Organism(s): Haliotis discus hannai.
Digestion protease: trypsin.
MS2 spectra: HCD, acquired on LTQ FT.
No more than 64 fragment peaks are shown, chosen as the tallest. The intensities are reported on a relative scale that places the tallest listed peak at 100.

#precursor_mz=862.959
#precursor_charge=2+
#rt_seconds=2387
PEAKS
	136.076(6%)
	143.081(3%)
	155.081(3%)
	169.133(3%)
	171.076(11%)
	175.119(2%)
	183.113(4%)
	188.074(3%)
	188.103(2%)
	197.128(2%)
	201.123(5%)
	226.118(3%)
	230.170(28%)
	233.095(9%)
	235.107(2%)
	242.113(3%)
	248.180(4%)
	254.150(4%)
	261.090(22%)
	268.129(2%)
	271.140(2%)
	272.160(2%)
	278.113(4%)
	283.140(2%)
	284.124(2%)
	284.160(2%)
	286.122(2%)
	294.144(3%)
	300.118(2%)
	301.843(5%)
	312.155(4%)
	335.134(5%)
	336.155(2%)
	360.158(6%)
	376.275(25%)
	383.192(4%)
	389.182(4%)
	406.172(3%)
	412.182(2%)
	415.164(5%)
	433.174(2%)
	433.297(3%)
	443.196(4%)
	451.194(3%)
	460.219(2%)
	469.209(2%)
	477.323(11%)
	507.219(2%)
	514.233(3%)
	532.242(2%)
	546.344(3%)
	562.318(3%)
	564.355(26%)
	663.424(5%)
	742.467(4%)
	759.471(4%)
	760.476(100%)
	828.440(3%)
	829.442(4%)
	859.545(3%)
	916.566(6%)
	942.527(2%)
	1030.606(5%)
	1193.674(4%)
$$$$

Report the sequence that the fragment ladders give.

Given a precursor m/z of 862.959 and a charge of 2+, the neutral mass equals 1723.903 Da.

Start at 19.018 (water plus a proton) and follow the y series from the C-terminus:
y1 376.275: +357.257 = K(+229.16)
y2 477.323: +101.048 = T
y3 564.355: +87.032 = S
y4 663.424: +99.069 = V
y5 760.476: +97.052 = P
y6 859.545: +99.069 = V
y7 916.566: +57.021 = G
y8 1030.606: +114.040 = N
y9 1193.674: +163.068 = Y
Between the last y ion and the whole peptide (MH+): 531.24 = an open gap

From a start of one proton (1.007), the b ions read from the N-terminal end:
b2 261.090: +260.083 = a mass that would fit E + M
b3 360.158: +99.068 = V
b5 532.242: +172.084 = a mass that would fit A + T

What the steps support is [260.083 Da]V[172.084 Da]YNGVPVSTK[TMT6plex]; they leave the rest open.

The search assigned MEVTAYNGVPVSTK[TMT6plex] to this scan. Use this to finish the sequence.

260.083: ME, 260.083 by calculation
172.084: TA, 172.085 by calculation
The peptide's calculated mass is 1723.902 Da.

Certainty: high
Annotated peaks:
y5: 760.476
whole tag: 230.170
y3: 564.355
y1: 376.275
b2: 261.090
y2: 477.323
a2: 233.095
immonium Y: 136.076
y7: 916.566
b3: 360.158
y8: 1030.606
VT internal: 201.123
YNG internal: 335.134
y4: 663.424
GVP internal: 254.150
b4-H2O: 443.196
VT-H2O internal: 183.113
YN internal: 278.113
y5-H2O: 742.467
y9: 1193.674
y6: 859.545
VP-CO internal: 169.133
AYNG internal: 406.172
b5-H2O: 514.233
y3-H2O: 546.344
NGV internal: 271.140
b5: 532.242
AY internal: 235.107
VP internal: 197.128
TAY internal: 336.155
PVS internal: 284.160
VTA internal: 272.160